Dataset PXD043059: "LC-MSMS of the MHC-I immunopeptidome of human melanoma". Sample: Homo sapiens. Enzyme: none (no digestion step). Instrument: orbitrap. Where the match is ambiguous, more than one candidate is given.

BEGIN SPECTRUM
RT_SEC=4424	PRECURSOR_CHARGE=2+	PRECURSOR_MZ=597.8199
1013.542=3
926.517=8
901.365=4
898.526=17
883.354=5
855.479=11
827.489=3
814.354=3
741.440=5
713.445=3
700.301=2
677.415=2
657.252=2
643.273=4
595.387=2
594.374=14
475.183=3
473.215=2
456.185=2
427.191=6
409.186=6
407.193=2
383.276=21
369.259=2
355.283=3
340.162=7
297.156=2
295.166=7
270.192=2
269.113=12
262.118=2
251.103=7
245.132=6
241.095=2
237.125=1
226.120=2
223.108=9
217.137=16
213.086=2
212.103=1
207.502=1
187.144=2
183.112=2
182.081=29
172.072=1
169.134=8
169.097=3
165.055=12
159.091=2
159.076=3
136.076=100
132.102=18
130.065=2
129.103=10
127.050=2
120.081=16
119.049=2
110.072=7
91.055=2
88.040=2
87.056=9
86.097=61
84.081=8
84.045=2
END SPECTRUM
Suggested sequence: RILPNFNASY, 99%
Modifications: none
Formula: C55H83N15O15
Calculated mass: 1193.6193 Da
Precursor error: +5.0 ppm
Explained intensity: 65%
Neutral mass: 1193.625 Da
Residues the ladder does not order: R1-I2, P4-N5
Ion assignments:
86.097  immonium L/I
87.056  immonium N
120.081  immonium F
136.076  immonium Y
159.076  internal AS
182.081  y(1)
212.103  internal PN
251.103  y(2)-H2O
262.118  internal NF
269.113  y(2)
270.192  b(2)
355.283  a(3)
383.276  b(3)
473.215  internal PNFN
594.374  b(5)
713.445  a(6)
741.440  b(6)
827.489  a(7)
855.479  b(7)
898.526  a(8)
926.517  b(8)
1013.542  b(9)